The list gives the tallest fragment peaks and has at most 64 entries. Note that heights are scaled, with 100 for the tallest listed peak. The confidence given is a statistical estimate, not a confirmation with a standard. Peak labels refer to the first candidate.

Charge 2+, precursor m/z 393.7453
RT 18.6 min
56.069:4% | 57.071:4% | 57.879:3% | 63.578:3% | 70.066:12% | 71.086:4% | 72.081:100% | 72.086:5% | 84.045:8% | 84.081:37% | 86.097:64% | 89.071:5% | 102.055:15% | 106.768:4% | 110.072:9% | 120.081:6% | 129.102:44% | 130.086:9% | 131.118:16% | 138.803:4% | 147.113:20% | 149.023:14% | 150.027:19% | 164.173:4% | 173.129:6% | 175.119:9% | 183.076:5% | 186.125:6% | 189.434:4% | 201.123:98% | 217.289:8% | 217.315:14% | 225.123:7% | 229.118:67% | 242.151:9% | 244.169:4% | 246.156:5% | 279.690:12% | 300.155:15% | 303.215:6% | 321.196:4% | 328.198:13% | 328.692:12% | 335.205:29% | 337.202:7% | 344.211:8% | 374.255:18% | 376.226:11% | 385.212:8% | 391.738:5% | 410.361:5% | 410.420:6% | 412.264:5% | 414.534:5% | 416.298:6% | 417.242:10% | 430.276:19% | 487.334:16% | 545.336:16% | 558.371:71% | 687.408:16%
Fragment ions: 72.081 -> immonium V | 84.045 -> immonium E-H2O | 84.081 -> immonium K-NH3 | 86.097 -> immonium L/I | 102.055 -> immonium E | 129.102 -> y1-H2O | 130.086 -> y1-NH3 | 147.113 -> y1 | 201.123 -> a2 | 229.118 -> b2 | 244.169 -> y4^2+ | 279.690 -> y5^2+ | 300.155 -> b3 | 303.215 -> y2 | 335.205 -> y6-H2O^2+ | 344.211 -> y6^2+ | 374.255 -> y3 | 412.264 -> internal ALAR | 487.334 -> y4 | 558.371 -> y5 | 687.408 -> y6
Best match: VEALARK
Estimated confidence: 0.99
PTMs: none; Calculated monoisotopic mass: 785.4759 Da; Bonds covered: 6 of 6; From protein: Ubinuclein-1 (Ubn1, Q4G0F8); Location: 101-107; Protein's organism: Mus musculus

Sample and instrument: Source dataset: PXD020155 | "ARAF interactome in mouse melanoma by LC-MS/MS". The sample comes from Mus musculus. Experimental condition: strain: NRAS-mutated mouse melanoma cells; material: cultured melanoma cells; medium: HAM F-12 with 10% fetal bovine serum; extract: anti-ARAF immunoprecipitation, on-bead tryptic digest. Proteins were proteolysed with trypsin. Instrument = Q Exactive HF-X; fragmentation = HCD.